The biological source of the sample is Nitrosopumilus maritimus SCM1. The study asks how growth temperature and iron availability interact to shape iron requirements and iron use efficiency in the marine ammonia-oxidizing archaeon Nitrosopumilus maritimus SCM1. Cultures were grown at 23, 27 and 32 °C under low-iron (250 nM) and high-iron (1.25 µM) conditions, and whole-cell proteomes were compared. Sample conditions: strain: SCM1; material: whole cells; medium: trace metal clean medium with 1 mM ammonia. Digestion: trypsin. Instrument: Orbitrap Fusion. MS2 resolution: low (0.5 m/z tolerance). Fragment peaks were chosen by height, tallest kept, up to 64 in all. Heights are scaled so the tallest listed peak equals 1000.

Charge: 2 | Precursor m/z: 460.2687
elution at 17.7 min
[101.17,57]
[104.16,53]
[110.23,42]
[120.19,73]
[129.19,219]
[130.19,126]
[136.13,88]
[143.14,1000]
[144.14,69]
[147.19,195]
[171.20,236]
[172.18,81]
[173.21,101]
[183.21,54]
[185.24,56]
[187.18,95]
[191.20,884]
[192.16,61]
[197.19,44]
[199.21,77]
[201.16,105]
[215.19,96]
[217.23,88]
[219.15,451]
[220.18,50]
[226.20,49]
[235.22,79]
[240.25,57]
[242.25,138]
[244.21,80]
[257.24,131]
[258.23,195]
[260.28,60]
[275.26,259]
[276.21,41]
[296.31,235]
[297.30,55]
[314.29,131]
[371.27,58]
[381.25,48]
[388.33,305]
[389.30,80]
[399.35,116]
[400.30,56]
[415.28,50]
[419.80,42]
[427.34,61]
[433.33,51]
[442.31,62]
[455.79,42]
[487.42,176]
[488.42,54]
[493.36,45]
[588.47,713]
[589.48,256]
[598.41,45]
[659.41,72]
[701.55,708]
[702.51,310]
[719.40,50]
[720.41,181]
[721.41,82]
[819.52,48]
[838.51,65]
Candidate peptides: {"SMITVIQK": "99%"}
Modifications: none
Formula: C40H74N10O12S
Monoisotopic mass: 918.5208 Da
Mass error: +2.2 ppm
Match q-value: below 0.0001
From protein: Adenylate/guanylate cyclase (Nmar_0850, A9A1B1)
Location: 164-171
Neutral mass: 918.523 Da
Residues the ladder does not order: S1-M2
Explained peaks: 104.16 (imm. M), 129.19 (y1-H2O), 147.19 (y1), 191.20 (a2), 201.16 (b2-H2O), 219.15 (b2), 244.21 (y4²⁺), 257.24 (y2-H2O), 258.23 (y2-NH3), 275.26 (y2), 314.29 (b3-H2O), 371.27 (y3-NH3), 388.33 (y3), 389.30 (y3 iso1), 415.28 (b4-H2O), 433.33 (b4), 487.42 (y4), 488.42 (y4 iso1), 588.47 (y5), 589.48 (y5 iso1), 701.55 (y6), 702.51 (y6 iso1)